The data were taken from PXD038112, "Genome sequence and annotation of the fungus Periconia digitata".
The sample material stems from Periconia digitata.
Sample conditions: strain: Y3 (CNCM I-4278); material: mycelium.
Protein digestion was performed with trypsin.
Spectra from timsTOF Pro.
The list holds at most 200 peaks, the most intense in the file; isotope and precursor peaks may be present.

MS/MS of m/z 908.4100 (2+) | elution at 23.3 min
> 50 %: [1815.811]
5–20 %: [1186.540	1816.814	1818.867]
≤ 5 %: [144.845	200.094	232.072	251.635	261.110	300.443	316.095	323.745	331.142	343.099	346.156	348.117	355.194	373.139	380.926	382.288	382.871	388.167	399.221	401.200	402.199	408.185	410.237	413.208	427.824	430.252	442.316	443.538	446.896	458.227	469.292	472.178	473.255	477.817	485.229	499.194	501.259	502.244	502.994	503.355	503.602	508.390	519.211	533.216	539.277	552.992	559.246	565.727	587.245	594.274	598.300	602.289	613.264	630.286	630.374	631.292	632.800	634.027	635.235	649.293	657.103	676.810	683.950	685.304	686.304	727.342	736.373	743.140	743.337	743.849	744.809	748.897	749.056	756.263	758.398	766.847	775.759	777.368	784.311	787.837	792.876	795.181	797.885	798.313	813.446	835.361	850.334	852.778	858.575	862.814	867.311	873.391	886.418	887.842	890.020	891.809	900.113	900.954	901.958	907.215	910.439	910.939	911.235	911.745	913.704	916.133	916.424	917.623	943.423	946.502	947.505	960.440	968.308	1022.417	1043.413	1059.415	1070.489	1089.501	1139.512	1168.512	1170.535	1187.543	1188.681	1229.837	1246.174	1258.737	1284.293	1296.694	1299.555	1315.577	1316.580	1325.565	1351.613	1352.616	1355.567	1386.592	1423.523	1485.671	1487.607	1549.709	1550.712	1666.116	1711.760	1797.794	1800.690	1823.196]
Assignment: AC[Carbamidomethyl]VGLEPESDMTLEHK
Confidence: good
Modifications: carbamidomethylation on C2
Error: -6.8 ppm
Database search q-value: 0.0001
Protein match: inositol-3-phosphate synthase (PDIGIT_LOCUS14147, A0A9W4USD0)
Observed mass: 1814.805 Da
Residues whose order the peaks leave open: A1-C2, D10-L13, E14-H15
Interpreted peaks:
1815.811 precursor
1186.540 y10
1816.814 precursor 13C
630.286 b6
1187.543 y10 13C
1485.671 y13
1315.577 y11
792.876 y14 2+
873.391 y7
631.292 b6 13C
602.289 a6
413.208 y3
388.167 b4
960.440 y8
743.337 y13 2+
835.361 b15 2+
943.423 b9
649.293 y11-H2O 2+
1089.501 y9
232.072 b2
1316.580 y11 13C
1168.512 y10-H2O
727.342 b7
331.142 b3